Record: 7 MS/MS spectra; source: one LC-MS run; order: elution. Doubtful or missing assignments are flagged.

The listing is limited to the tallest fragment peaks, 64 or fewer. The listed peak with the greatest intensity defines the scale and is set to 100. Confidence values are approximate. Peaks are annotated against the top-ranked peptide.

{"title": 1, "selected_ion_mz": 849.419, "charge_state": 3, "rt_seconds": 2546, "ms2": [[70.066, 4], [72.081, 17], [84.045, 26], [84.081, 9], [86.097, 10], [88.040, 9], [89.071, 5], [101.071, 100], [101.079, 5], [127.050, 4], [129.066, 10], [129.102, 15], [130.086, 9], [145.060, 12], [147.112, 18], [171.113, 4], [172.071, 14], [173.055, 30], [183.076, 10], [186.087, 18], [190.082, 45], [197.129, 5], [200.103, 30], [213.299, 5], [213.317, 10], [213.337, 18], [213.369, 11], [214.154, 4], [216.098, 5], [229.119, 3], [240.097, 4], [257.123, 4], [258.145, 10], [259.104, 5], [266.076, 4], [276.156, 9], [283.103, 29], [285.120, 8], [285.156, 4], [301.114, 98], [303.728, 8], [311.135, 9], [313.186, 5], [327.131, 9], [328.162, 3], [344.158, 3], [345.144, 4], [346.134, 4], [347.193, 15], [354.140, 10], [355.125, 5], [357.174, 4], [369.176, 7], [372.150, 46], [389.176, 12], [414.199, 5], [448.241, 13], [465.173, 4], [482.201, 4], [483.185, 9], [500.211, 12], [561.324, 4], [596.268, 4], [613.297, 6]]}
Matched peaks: y(1) +K at 147.112 | y(2) +E at 276.156 | y(3) +A at 347.193 | y(4) +T at 448.241 | y(5) +L at 561.324 | b(2) +DG at 173.055 | b(3) +Q at 301.114 | b(4) +A at 372.150 | b(5) +Q at 500.211 | b(6) +L at 613.297 | y(1)-H2O at 129.102 | y(1)-NH3 at 130.086 | y(2)-H2O at 258.145 | b(3)-H2O at 283.103 | b(4)-H2O at 354.140 | b(4)-NH3 at 355.125 | b(5)-H2O at 482.201 | b(5)-NH3 at 483.185 | b(6)-NH3 at 596.268 | a(1) at 88.040 | a(2) at 145.060 | a(4) at 344.158 | internal GN at 172.071 | internal GQ at 186.087 | internal QA at 200.103 | internal SQ at 216.098 | internal EV at 229.119 | internal GQA at 257.123 | internal SGN at 259.104 | internal VGQ at 285.156 | internal AQL at 313.186 | internal QAQ at 328.162 | internal SGNS at 346.134 | internal QEV at 357.174 | internal QEVG at 414.199 | V immonium at 72.081 | E-H2O immonium at 84.045 | K-NH3 immonium at 84.081 | L/I immonium at 86.097 | Q immonium at 101.071
Ranking:
1. DGQAQLSGNSQEVGQVKEELTAEK with an M+1 precursor, probable
Mods: none; Monoisotopic mass: 2544.2304 Da; Intensity explained: 75%; Species: Fructobacillus tropaeoli

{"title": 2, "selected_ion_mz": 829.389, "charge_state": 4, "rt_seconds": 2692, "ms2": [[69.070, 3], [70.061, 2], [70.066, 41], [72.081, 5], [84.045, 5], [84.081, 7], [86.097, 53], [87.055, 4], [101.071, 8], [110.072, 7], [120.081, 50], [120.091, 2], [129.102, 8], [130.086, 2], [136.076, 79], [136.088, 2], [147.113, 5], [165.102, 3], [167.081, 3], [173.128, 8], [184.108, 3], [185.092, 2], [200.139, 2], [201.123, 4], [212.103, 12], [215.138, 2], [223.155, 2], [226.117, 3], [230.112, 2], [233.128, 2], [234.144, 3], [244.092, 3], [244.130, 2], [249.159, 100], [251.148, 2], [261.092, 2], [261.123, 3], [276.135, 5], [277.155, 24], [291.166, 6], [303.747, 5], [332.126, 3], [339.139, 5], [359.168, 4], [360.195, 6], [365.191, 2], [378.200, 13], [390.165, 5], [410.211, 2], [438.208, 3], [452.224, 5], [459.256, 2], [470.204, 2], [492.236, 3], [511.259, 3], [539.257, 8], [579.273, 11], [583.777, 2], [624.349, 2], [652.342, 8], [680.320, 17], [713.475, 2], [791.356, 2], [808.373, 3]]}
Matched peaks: y(1) +K at 147.113 | y(2) +S at 234.144 | y(3) +G at 291.166 | y(5) +NS at 492.236 | y(6) +S at 579.273 | y(7) +T at 680.320 | y(8) +Q at 808.373 | y(11)++ +PNF at 583.777 | b(2) +YI at 277.155 | b(3) +T at 378.200 | y(1)-H2O at 129.102 | y(1)-NH3 at 130.086 | y(8)-NH3 at 791.356 | b(3)-H2O at 360.195 | b(4)-H2O at 459.256 | a(2) at 249.159 | internal TV-CO at 173.128 | internal PN-CO at 184.108 | internal TV at 201.123 | internal PN at 212.103 | internal IT at 215.138 | internal HI-CO at 223.155 | internal QT at 230.112 | internal PY-CO at 233.128 | internal DQ at 244.092 | internal DK at 244.130 | internal HI at 251.148 | internal PY at 261.123 | internal FQ at 276.135 | internal SNH at 339.139 | internal PNF at 359.168 | internal NHI at 365.191 | internal PYE at 390.165 | internal VSNH at 438.208 | internal SNHI at 452.224 | P immonium at 70.066 | V immonium at 72.081 | E-H2O immonium at 84.045 | K-NH3 immonium at 84.081 | L/I immonium at 86.097 | N immonium at 87.055 | Q immonium at 101.071 | H immonium at 110.072 | F immonium at 120.081 | Y immonium at 136.076
Ranking:
1. YITVSNHIPYEIDKDDQDPNFQTSNSGSK with an M+2 precursor, probable
Mods: none; Monoisotopic mass: 3311.5218 Da; Intensity explained: 90%

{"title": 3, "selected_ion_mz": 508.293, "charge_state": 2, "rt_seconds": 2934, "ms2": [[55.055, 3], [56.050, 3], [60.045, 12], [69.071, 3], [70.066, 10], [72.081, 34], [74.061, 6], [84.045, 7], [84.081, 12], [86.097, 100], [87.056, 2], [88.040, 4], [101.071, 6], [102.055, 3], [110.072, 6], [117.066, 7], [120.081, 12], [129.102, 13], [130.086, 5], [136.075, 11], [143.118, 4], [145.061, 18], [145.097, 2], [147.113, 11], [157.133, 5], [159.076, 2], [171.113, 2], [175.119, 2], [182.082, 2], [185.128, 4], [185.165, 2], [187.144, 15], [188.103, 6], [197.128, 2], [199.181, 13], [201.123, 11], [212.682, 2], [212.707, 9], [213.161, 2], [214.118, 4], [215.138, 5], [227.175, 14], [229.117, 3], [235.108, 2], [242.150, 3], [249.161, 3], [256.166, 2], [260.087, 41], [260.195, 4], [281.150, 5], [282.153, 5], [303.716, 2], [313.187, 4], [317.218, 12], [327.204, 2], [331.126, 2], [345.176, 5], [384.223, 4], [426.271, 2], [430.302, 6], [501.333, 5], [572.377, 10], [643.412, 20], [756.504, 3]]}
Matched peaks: y(1) +K at 147.113 | y(2) +L at 260.195 | y(3) +G at 317.218 | y(4) +I at 430.302 | y(6) +AA at 572.377 | y(7) +A at 643.412 | y(8) +I at 756.504 | b(2) +SG at 145.061 | b(3) +D at 260.087 | y(1)-H2O at 129.102 | y(1)-NH3 at 130.086 | a(1) at 60.045 | a(2) at 117.066 | internal IG-CO at 143.118 | internal IA-CO at 157.133 | internal IG at 171.113 | internal IA at 185.128 | internal DI-CO at 201.123 | internal AAA at 214.118 | internal DI at 229.117 | internal AIG at 242.150 | internal IAA at 256.166 | internal AAIG at 313.187 | internal IAAA at 327.204 | K-NH3 immonium at 84.081 | L/I immonium at 86.097 | D immonium at 88.040
Ranking:
1. SGDIAAAIGLK, secure
Mods: none; Monoisotopic mass: 1014.5710 Da; Intensity explained: 60%; Species: Fructobacillus tropaeoli

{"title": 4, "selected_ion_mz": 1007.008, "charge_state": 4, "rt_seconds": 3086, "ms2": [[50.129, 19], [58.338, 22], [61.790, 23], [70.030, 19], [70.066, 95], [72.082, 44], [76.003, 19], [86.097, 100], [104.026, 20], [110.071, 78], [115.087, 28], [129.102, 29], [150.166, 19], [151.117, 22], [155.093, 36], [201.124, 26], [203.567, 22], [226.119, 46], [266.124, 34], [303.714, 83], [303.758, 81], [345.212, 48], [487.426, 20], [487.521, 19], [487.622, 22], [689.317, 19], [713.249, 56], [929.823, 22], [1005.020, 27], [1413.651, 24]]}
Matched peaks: none
Ranking: no reliable match

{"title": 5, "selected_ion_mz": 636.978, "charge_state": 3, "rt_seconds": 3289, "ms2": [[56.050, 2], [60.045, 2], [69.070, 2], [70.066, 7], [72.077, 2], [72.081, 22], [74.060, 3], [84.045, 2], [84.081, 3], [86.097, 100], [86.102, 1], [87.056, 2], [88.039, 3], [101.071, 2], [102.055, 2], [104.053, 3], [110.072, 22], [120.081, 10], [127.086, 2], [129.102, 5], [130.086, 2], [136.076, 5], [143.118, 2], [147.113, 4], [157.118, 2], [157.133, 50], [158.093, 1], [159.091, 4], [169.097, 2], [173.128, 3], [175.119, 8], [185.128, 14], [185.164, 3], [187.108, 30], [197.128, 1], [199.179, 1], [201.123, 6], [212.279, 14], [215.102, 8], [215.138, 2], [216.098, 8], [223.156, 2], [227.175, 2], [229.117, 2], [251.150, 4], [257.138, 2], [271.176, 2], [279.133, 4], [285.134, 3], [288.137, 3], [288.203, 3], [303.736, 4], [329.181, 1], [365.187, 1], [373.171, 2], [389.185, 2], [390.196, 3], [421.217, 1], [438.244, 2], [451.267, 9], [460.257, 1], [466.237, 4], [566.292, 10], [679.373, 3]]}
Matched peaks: y(1) +R at 175.119 | y(2) +L at 288.203 | y(3) +Y at 451.267 | y(4) +D at 566.292 | y(5) +I at 679.373 | b(2) +AL at 185.128 | y(1)-NH3 at 158.093 | y(2)-NH3 at 271.176 | a(2) at 157.133 | internal LT-H2O at 197.128 | internal DI-CO at 201.123 | internal LT at 215.138 | internal TN at 216.098 | internal LH-CO at 223.156 | internal DI at 229.117 | internal LH at 251.150 | internal HF-CO at 257.138 | internal HF at 285.134 | internal LTN at 329.181 | S immonium at 60.045 | T immonium at 74.060 | L/I immonium at 86.097 | N immonium at 87.056 | D immonium at 88.039 | H immonium at 110.072 | F immonium at 120.081 | Y immonium at 136.076
Ranking:
1. ALTNLHFSDDDIDYLR with an M+1 precursor, favoured

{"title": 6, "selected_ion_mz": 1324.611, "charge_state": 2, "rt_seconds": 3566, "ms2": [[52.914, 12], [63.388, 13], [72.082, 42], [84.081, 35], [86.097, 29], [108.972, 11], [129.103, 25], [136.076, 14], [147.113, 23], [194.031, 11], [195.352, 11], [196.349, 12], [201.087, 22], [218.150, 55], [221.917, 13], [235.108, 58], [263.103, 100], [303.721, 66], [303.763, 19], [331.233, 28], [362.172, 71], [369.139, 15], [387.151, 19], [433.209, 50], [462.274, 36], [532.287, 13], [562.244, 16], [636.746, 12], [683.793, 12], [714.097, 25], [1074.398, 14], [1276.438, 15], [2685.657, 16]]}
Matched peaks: y(1) +K at 147.113 | y(2) +A at 218.150 | y(3) +L at 331.233 | y(4) +M at 462.274 | b(2) +DF at 263.103 | b(3) +V at 362.172 | b(4) +A at 433.209 | y(1)-H2O at 129.103 | a(2) at 235.108 | internal AE at 201.087 | internal AEAD at 387.151 | V immonium at 72.082 | K-NH3 immonium at 84.081 | L/I immonium at 86.097 | Y immonium at 136.076
Ranking:
1. DFVAEADAYSDKVEGASSIDDMLAK with an M+1 precursor, probable
Mods: none; Monoisotopic mass: 2646.2007 Da; Intensity explained: 67%; Species: Fructobacillus tropaeoli

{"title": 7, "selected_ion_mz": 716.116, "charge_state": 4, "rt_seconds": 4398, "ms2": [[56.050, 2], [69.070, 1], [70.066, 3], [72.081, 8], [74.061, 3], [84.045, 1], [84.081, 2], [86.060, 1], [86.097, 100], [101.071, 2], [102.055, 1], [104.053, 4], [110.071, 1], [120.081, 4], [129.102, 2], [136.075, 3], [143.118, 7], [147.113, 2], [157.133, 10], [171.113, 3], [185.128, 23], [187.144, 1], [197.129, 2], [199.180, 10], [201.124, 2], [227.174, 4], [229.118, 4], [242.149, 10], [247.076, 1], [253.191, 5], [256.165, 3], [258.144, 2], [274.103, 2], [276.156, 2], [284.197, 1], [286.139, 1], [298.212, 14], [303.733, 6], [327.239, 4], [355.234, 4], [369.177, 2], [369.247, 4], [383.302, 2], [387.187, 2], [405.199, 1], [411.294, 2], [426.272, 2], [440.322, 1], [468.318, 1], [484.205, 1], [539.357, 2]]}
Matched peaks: y(1) +K at 147.113 | y(1)++ at 74.061 | y(2) +E at 276.156 | y(3) +E at 405.199 | b(2) +LA at 185.128 | b(3) +L at 298.212 | b(4) +I at 411.294 | b(6) +AG at 539.357 | y(1)-H2O at 129.102 | y(2)-H2O at 258.144 | y(3)-H2O at 387.187 | a(2) at 157.133 | a(4) at 383.302 | internal GL-CO at 143.118 | internal GL at 171.113 | internal LI-CO at 199.180 | internal LD-CO at 201.124 | internal LI at 227.174 | internal LD at 229.118 | internal IAG at 242.149 | internal DM at 247.076 | internal DGT at 274.103 | internal GLL at 284.197 | internal LDG at 286.139 | internal LIAG at 355.234 | internal ALIA at 369.247 | P immonium at 70.066 | E-H2O immonium at 84.045 | K-NH3 immonium at 84.081 | L/I immonium at 86.097 | E immonium at 102.055 | M immonium at 104.053 | H immonium at 110.071
Ranking:
1. LALIAGLLDGTIDMIATDHAPHSEEEK with an M+1 precursor, probable
Mods: none; Monoisotopic mass: 2859.4324 Da; Intensity explained: 83%; Species: Fructobacillus tropaeoli

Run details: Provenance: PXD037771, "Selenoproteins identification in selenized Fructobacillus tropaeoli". Sample from Fructobacillus tropaeoli. Experimental condition: strain: CRL 2034; material: cell-free extract; medium: MRSf; time: 24 h growth; extract: size-exclusion chromatography selenium peak fraction, trypsin digest. Peptides were generated by digestion with trypsin. Measured on Q Exactive HF (HCD).